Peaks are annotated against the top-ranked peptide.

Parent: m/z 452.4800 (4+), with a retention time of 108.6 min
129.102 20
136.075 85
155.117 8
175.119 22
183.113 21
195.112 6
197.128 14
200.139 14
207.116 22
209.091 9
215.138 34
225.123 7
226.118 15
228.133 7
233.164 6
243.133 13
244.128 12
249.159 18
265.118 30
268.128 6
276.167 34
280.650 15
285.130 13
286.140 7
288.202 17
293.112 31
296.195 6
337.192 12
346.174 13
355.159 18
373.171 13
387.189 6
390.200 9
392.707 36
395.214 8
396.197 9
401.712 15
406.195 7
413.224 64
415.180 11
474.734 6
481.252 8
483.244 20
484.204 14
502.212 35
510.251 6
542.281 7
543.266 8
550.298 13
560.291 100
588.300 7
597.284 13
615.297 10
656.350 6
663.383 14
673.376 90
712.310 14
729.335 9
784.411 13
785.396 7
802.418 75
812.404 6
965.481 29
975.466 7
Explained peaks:
- 175.12: y1
- 276.17: y2
- 413.22: y3
- 207.12: y3++
- 560.29: y4
- 280.65: y4++
- 673.38: y5
- 337.19: y5++
- 802.42: y6
- 401.71: y6++
- 965.48: y7
- 483.24: y7++
- 244.13: b2
- 373.17: b3
- 502.21: b4
- 615.30: b5
- 729.34: b6
- 395.21: y3-H2O
- 396.20: y3-NH3
- 542.28: y4-H2O
- 543.27: y4-NH3
- 656.35: y5-NH3
- 784.41: y6-H2O
- 785.40: y6-NH3
- 392.71: y6-H2O++
- 474.73: y7-NH3++
- 588.30: y9-NH3++
- 226.12: b2-H2O
- 355.16: b3-H2O
- 484.20: b4-H2O
- 597.28: b5-H2O
- 712.31: b6-NH3
- 200.14: int LN-CO
- 215.14: int EL-CO
- 225.12: int EL-H2O
- 228.13: int LN
- 243.13: int EL
- 265.12: int YE-CO
- 293.11: int YE
- 387.19: int KEE
- 390.20: int ELF
- 406.20: int LYE
- 136.08: immonium Y
Putative IDs: {"DKEELNLYELFHTR": 0.99}
PTMs: none
Elemental formula: C81H123N21O26
Precursor error: -2.2 ppm
Share of listed intensity explained: 81%
Cleavages seen: 12 of 13
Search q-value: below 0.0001
Neutral mass: 1805.891 Da

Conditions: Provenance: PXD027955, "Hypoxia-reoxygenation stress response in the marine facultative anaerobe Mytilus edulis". The biological source of the sample is Mytilus edulis. The study tests how isolated mitochondria of the blue mussel respond to acute hypoxia-reoxygenation stress (10 min anoxia then 15 min reoxygenation) compared with normoxic controls. Enriched mitochondrial phosphoproteins were analysed by label-free LC-MS/MS in five biological replicates per condition. Sample conditions: material: digestive gland mitochondria; extract: phosphoprotein enrichment; treatment: normoxic control. Peptides were produced with trypsin as the protease. Measured on Q Exactive.